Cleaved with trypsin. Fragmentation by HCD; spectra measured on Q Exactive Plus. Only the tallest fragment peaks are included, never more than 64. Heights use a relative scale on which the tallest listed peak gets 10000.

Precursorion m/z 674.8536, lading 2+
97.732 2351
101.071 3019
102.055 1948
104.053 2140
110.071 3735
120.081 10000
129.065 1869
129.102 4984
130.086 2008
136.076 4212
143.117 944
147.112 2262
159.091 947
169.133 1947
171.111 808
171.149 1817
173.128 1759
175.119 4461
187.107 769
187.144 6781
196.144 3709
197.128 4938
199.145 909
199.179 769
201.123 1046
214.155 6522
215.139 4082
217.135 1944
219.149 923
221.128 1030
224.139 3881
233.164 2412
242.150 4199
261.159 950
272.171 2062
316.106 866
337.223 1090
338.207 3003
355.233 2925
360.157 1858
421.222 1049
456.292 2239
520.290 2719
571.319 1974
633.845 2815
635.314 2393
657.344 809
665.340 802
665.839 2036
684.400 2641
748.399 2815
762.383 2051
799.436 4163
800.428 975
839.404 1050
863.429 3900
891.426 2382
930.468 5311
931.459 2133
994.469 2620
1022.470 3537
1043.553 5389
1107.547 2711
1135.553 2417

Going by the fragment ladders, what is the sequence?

The precursor is at m/z 674.8536, its charge is 2+, and its neutral mass is 1347.693 Da.

y ladder, starting at 19.018 for water plus a proton, read from the C-terminus:
y1 175.119: +156.101 = R
y3 421.222: +246.103 = a gap (could be M(+15.99) + V, in either order)
y4 520.290: +99.068 = V
y5 635.314: +115.024 = D
y6 748.399: +113.085 = L/I
y7 863.429: +115.030 = D
y8 994.469: +131.040 = M
y9 1107.547: +113.078 = L/I
Final y -> MH+: 241.15 = a gap (could be L/I + Q, in either order)

With a proton (1.007) as the starting point, the b ladder from the N-terminus reads:
b2 242.150: +241.143 = a gap (could be L/I + Q, in either order)
b3 355.233: +113.083 = L/I

So far the sequence reads <241.143>LMDLDV<246.103>R, with masses in place of the unread parts. L stands for leucine or isoleucine, which have the same mass.

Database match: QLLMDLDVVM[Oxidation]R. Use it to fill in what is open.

241.143 = QL (calculated 241.143)
246.103 = VM[Oxidation] (calculated 246.104)
Whole peptide: calculated 1347.689 Da, measured 1347.693.

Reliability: high
Labelled peaks:
  214.155 a(2)+
  1043.553 y(9)-CH4SO+
  930.468 y(8)-CH4SO+
  175.119 y(1)+
  242.150 b(2)+
  863.429 y(7)+
  224.139 b(2)-H2O+
  101.071 a(1)+
  338.207 b(3)-NH3+
  355.233 b(3)+
  748.399 y(6)+
  520.290 y(4)+
  1107.547 y(9)+
  684.400 y(6)-CH4SO+
  994.469 y(8)+
  635.314 y(5)+
  456.292 y(4)-CH4SO+
  104.053 imm(M)
  665.839 p-H2O++
  571.319 y(5)-CH4SO+
  360.157 LMD internal
  337.223 b(3)-H2O+
  421.222 y(3)+